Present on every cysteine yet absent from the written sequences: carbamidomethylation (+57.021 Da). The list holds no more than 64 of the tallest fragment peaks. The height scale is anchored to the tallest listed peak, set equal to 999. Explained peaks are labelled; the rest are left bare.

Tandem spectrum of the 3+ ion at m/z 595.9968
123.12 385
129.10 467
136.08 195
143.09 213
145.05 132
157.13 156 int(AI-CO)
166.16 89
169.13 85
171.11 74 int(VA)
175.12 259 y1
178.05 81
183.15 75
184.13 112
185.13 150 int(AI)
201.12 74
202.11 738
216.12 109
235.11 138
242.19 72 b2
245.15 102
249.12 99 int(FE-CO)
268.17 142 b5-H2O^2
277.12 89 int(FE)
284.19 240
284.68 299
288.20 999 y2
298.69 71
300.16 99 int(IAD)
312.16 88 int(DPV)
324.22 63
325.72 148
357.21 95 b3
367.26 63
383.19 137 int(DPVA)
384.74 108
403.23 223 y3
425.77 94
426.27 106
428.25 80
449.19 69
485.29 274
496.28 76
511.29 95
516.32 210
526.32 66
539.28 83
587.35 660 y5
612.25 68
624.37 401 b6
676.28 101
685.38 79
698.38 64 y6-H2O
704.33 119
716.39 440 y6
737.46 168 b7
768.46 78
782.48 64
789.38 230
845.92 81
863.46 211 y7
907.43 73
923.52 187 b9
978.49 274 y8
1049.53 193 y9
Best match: LKDPVAIADFEALDIR
Probability correct: 0.99
Theoretical neutral mass: 1784.9672 Da | Precursor mass error: +0.7 ppm | Organism: Ectocarpus siliculosus

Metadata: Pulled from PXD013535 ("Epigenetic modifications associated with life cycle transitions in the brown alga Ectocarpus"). Derived from Ectocarpus siliculosus. Sample conditions: strain: Ec32; material: histones from isolated nuclei; extract: acid-extracted histones, SDS-PAGE gel band, protease digest. The protein sample was treated with trypsin for digestion. Mass spectrometer Q Exactive HF-X, fragmentation HCD.